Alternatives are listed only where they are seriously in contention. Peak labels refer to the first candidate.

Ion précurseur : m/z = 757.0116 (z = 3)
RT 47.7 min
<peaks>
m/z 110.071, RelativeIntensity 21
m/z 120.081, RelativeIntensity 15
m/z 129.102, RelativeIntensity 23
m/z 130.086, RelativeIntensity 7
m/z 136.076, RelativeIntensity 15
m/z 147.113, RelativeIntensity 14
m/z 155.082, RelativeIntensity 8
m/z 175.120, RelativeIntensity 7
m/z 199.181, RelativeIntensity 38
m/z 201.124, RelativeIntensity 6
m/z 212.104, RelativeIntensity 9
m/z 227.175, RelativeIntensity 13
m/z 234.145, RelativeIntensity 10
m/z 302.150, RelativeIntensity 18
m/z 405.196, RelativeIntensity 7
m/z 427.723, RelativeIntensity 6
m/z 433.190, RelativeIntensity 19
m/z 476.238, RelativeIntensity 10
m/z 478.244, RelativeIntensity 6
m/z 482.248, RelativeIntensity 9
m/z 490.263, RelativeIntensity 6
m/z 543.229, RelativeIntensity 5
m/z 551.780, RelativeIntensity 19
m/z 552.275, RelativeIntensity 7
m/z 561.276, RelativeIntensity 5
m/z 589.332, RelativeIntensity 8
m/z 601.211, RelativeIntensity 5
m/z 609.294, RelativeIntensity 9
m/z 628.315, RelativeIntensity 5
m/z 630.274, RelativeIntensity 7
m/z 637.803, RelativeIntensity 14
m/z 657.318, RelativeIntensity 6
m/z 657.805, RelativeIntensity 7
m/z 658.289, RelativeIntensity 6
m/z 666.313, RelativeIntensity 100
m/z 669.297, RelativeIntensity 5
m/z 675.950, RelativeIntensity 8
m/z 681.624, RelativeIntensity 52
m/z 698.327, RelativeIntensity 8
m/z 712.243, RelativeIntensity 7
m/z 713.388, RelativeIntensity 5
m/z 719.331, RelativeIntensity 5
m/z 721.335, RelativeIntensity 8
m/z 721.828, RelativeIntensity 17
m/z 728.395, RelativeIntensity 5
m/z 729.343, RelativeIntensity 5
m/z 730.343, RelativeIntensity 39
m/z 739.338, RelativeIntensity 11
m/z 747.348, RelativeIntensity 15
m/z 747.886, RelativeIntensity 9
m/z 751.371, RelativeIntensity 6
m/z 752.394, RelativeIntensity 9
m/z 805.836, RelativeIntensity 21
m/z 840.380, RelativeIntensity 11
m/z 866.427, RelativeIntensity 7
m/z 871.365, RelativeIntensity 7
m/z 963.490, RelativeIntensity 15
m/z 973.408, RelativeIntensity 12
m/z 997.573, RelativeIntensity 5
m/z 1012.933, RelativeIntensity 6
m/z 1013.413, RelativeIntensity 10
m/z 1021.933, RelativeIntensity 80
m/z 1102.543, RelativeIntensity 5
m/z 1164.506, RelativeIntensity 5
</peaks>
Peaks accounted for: 175.120: y_1, 561.276: y_6, 698.327: y_7, 427.723: y_8++, 478.244: y_9++, 1102.543: y_10, 551.780: y_10++, 609.294: y_11++, 637.803: y_12++, 666.313: y_13++, 730.343: y_14++, 805.836: y_15++, 871.365: y_16++, 973.408: y_18++, 1021.933: y_19++, 681.624: y_19+++, 227.175: b_2, 657.318: y_13-H2O++, 657.805: y_13-NH3++, 721.335: y_14-H2O++, 721.828: y_14-NH3++, 1012.933: y_19-H2O++, 1013.413: y_19-NH3++, 199.181: a_2, 155.082: internal PG, 302.150: internal PGF, 433.190: internal PGFM, 712.243: internal PGFMC[Trioxidation]Q, 110.071: imm(H), 120.081: imm(F)
Peptide: IIPGFMC[Trioxidation]QGGDFTRHNGTGGR
Posterior probability: 90%
Mods: trioxidation on C7; Elemental formula: C94H145N31O31S2; Error: -1.5 ppm; Share of listed intensity explained: 67%; Backbone bonds with an ion: 14 of 20; Order not shown by the fragments: G4-F5, N16-G20

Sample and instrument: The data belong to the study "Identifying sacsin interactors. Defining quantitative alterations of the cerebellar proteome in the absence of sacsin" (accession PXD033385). Species listed for the study: Homo sapiens and Mus musculus. Conditions of this sample: strain: C57BL/6; material: cerebellum; genotype: Sacs knockout; extract: whole tissue lysate (8 M urea); method: Orbitrap Exploris 480. The digestion used trypsin. The fragmentation method was HCD.